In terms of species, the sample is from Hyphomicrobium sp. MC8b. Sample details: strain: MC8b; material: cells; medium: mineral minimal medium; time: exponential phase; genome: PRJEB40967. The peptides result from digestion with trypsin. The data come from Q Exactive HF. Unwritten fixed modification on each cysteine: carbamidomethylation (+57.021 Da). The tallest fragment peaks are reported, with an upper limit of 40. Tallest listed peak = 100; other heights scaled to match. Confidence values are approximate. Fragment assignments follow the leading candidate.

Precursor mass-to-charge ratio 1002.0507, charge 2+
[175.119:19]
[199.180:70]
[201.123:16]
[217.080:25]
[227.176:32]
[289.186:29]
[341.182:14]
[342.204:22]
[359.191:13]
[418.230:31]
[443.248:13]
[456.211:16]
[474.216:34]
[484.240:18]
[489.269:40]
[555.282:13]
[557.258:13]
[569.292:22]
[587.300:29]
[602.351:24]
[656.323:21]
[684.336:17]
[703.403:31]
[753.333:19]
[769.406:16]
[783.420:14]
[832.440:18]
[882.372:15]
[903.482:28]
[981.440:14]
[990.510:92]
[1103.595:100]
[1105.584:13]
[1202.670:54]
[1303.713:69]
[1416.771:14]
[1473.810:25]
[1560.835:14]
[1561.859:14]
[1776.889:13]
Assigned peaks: -
Possible sequences: unknown
Measured neutral mass: 2002.087 Da